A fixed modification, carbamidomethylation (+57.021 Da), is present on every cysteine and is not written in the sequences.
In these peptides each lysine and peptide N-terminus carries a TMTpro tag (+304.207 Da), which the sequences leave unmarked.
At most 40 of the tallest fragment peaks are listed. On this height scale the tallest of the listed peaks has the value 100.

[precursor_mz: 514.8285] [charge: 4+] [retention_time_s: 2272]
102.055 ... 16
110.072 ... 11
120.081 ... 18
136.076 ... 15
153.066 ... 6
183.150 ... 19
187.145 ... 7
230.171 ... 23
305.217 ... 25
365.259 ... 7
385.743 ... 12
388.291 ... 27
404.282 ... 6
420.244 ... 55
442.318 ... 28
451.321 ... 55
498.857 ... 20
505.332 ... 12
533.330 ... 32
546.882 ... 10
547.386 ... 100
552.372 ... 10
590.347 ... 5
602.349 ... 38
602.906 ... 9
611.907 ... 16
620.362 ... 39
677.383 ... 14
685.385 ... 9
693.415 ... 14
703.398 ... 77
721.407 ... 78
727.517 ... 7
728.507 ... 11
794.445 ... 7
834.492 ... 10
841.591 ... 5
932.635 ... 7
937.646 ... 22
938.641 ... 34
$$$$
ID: DLSTIEPLKK
Match confidence: 0.99
Elemental formula: C75[13C]21H165N15[15N]6O26; Calculated monoisotopic mass: 2055.2761 Da; Bond coverage: 9 of 9; From protein: Acidic leucine-rich nuclear phosphoprotein 32 family member A (Anp32a, O35381); Residues: 102-111; Precursor neutral mass: 2055.285 Da; Order not fixed by the main ion series: none
Peak identities:
| m/z | ion |
|---|---|
| 102.055 | imm(E) |
| 305.217 | tag ion |
| 365.259 | y4³⁺ |
| 420.244 | b1 |
| 442.318 | y2²⁺ |
| 451.321 | y1 |
| 498.857 | y3²⁺ |
| 505.332 | a2 |
| 533.330 | b2 |
| 547.386 | y4²⁺ |
| 602.349 | b3-H2O |
| 602.906 | y5-H2O²⁺ |
| 611.907 | y5²⁺ |
| 620.362 | b3 |
| 693.415 | a4 |
| 703.398 | b4-H2O |
| 721.407 | b4 |
| 834.492 | b5 |

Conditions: The sample was prepared from Mus musculus. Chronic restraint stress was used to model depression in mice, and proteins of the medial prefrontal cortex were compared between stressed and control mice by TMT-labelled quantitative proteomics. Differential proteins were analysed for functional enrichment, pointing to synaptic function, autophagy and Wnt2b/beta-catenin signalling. Proteolysis was carried out with trypsin. The spectra were recorded on Orbitrap Fusion Lumos.